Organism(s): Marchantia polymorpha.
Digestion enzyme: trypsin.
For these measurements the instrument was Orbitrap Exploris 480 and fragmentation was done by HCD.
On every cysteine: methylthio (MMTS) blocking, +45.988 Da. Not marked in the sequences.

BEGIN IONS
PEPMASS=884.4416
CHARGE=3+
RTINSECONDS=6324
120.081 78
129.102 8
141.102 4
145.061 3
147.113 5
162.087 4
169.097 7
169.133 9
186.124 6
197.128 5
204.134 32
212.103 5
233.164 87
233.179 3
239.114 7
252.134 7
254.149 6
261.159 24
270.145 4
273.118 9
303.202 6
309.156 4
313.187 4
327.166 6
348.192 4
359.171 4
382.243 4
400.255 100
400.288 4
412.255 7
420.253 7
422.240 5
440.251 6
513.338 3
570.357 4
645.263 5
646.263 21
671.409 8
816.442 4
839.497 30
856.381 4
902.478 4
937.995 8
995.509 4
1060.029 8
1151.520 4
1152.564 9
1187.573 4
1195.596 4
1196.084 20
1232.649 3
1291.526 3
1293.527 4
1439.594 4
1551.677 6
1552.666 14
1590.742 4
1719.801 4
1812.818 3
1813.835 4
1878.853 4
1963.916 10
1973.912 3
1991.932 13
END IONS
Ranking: {"FISGQEDAGN(+0.98)NRFDFLPATGIPVGK": "fair", "FISGQEDAGNN(+0.98)RFDFLPATGIPVGK": "speculative"}
Same sequence; the site is what is uncertain.
From protein: Remorin C-terminal domain-containing protein (MARPO_0109s0057, A0A2R6WCS5); Residues: 536-560; Organism: Marchantia polymorpha
Explained peaks for the first candidate:
* 120.081 = immonium F
* 129.102 = y1-H2O
* 141.102 = int(PA-CO)
* 145.061 = int(SG)
* 147.113 = y1
* 169.097 = int(PA)
* 169.133 = int(PV-CO)
* 186.124 = y2-H2O
* 197.128 = int(PV)
* 204.134 = y2
* 233.164 = a2
* 252.134 = int(PAT-H2O)
* 254.149 = int(PVG)
* 261.159 = b2
* 270.145 = int(PAT)
* 273.118 = int(SGQ)
* 303.202 = y3
* 327.166 = int(PATG)
* 348.192 = b3
* 382.243 = y4-H2O
* 400.255 = y4
* 420.253 = y9++
* 440.251 = int(PATGI)
* 513.338 = y5
* 570.357 = y6
* 671.409 = y7
* 816.442 = y15++
* 839.497 = y9
* 902.478 = y17++
* 937.995 = y18++
* 995.509 = y19++
* 1060.029 = y20++
* 1152.564 = y22++
* 1187.573 = y23-NH3++
* 1196.084 = y23++
* 1552.666 = b14
* 1812.818 = b16
* 1813.835 = b16 iso1